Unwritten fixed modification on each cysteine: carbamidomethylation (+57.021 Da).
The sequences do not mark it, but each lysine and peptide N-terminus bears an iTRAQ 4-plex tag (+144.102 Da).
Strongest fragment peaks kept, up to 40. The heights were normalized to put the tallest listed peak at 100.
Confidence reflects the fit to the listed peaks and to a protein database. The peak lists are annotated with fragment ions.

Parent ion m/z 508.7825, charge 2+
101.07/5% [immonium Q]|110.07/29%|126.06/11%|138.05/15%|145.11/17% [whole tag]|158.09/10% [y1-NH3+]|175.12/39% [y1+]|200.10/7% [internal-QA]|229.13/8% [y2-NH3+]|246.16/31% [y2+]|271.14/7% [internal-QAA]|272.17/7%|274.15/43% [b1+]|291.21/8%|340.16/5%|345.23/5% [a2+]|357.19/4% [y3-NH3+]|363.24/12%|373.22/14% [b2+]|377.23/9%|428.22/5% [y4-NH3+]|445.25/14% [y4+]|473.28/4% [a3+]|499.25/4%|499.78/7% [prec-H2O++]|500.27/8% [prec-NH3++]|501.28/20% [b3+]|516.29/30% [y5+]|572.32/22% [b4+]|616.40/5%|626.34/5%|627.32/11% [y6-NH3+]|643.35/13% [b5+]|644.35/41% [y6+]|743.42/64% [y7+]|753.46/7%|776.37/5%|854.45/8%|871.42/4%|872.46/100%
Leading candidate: EVQAAQAR 0.99
Modified residues: only the fixed ones
Formula: C39[13C]3H73N14[15N]O14
Calculated monoisotopic mass: 1015.5532 Da
Error: -2.7 ppm
Matched intensity: 65%
Cleavages seen: 7 of 7
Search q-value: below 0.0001
Source protein: Apolipoprotein E (Apoe, P08226)
Stretches of unproven order: none

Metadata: Species: Mus musculus. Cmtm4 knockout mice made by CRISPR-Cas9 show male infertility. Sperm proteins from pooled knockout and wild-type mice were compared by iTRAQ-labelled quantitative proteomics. Experimental condition: material: sperm; itraq mix: Cmtm4 knockout and wild type. Digestion protease: trypsin. Mass spectrometer used: Q Exactive.